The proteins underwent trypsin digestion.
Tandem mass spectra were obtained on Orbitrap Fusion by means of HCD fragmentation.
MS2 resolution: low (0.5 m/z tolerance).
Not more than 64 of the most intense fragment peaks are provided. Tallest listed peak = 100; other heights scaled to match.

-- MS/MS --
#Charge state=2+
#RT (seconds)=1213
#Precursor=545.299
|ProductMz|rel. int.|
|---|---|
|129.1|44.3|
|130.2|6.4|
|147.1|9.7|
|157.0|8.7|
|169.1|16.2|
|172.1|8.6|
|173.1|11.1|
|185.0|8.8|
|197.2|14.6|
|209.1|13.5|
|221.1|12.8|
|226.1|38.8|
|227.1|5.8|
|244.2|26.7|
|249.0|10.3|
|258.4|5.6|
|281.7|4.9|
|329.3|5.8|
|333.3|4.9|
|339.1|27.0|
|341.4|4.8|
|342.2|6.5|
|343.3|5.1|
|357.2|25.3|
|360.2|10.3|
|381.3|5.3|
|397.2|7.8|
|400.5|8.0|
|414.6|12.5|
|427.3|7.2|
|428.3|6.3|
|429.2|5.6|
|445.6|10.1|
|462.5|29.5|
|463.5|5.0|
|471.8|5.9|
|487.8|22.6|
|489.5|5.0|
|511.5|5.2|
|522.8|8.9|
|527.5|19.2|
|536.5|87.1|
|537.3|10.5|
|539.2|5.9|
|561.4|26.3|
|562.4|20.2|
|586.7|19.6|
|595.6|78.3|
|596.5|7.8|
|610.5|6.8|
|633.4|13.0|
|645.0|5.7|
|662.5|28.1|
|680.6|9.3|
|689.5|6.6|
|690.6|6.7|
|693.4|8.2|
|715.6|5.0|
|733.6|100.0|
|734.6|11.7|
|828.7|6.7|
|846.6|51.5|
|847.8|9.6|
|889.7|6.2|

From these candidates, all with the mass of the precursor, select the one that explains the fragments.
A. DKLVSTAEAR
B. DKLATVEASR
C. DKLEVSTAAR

B. Matched b and y ions: 6 for A, 12 for B and 5 for C.

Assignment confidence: high
Labelled peaks: y3 333.3, y4 462.5, y5 561.4, y6 662.5, y7 733.6, y8 846.6, b2 244.2, b3 357.2, y7-H2O 715.6, b2-H2O 226.1, b3-H2O 339.1, b5-H2O 511.5, b6-H2O 610.5, a3 329.3, a4 400.5, prec-H2O^2+ 536.5, y4 13C 463.5, y7 13C 734.6, y8 13C 847.8